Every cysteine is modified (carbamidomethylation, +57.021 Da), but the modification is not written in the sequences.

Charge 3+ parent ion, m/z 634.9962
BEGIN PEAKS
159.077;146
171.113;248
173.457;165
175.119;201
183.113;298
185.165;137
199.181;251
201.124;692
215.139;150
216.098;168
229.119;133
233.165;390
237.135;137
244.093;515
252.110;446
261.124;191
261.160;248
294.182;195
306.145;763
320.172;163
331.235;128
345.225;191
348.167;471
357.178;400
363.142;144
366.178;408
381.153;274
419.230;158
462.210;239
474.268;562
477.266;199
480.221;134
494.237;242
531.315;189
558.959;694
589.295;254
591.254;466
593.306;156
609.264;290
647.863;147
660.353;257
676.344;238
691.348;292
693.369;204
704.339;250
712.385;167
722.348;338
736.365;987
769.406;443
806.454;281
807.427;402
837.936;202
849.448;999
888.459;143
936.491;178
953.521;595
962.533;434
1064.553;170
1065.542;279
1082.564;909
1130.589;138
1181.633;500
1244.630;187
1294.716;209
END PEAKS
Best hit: EVHNELVEFLRENFK (very strong, 99%)
Mods: none; Elemental formula: C86H131N23O26; Intensity explained: 59%; Bond coverage: 10 of 14; Order taken from the database: E1-V2, R11-N13, F14-K15
Explained peaks:
m/z 1082.564: y8
m/z 558.959: y13³⁺
m/z 201.124: a2
m/z 953.521: y7
m/z 244.093: int. NE
m/z 1181.633: y9
m/z 348.167: b3-H2O
m/z 591.254: b5-H2O
m/z 252.110: int. HN
m/z 769.406: y12²⁺
m/z 366.178: b3
m/z 357.178: int. NEL
m/z 233.165: int. FL-CO
m/z 722.348: b6
m/z 609.264: b5
m/z 806.454: y6
m/z 1065.542: y8-NH3
m/z 381.153: int. HNE
m/z 704.339: b6-H2O
m/z 261.160: int. FL
m/z 494.237: int. HNEL
m/z 462.210: b4-H2O
m/z 676.344: y5-NH3
m/z 1294.716: y10
m/z 693.369: y5
m/z 837.936: y13²⁺
m/z 477.266: y7²⁺
m/z 294.182: y2
m/z 936.491: y7-NH3
m/z 1064.553: y8-H2O
m/z 216.098: int. NE-CO
m/z 712.385: y11²⁺
m/z 647.863: y10²⁺
m/z 363.142: int. HNE-H2O
m/z 237.135: int. VH
m/z 480.221: b4
m/z 229.119: b2

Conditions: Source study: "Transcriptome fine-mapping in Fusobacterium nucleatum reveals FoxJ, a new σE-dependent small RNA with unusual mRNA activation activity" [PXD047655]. Taxonomy: Fusobacterium nucleatum subsp. nucleatum ATCC 23726. Conditions of this sample: strain: ATCC 23726; material: cells; genome: NZ_CP028109.1. The digest was prepared with trypsin. Fragmentation: HCD; instrument: Orbitrap Fusion.